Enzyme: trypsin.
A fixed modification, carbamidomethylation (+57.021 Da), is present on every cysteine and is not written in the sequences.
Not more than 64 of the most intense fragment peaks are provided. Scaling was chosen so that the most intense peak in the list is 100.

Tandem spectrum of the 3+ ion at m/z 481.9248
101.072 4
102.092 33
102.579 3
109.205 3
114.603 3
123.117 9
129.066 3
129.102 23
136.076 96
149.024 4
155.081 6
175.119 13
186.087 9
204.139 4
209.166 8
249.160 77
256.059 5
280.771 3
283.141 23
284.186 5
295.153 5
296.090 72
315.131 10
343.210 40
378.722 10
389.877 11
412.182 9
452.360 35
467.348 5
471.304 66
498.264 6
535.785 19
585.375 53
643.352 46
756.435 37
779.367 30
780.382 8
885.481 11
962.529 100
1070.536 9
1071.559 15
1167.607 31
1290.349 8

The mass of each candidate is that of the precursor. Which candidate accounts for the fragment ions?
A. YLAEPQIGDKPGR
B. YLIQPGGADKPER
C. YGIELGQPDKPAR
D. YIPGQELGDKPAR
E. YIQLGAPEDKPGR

YIPGQELGDKPAR, choice D. b and y ions matched in the spectrum: 2 for A, 2 for B, 3 for C, 9 for D and 2 for E.

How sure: confident
Peak identities:
immonium Y 136.08
a2 249.16
y4 471.30
y6 643.35
y3 343.21
y7 756.44
y11 1167.61
internal-PGQ 283.14
y10++ 535.79
y1 175.12
y8 885.48
y11+++ 389.88
y7++ 378.72
internal-GQE 315.13
internal-PGQE 412.18
internal-GQ 186.09
internal-PG 155.08
y9-H2O++ 498.26
immonium Q 101.07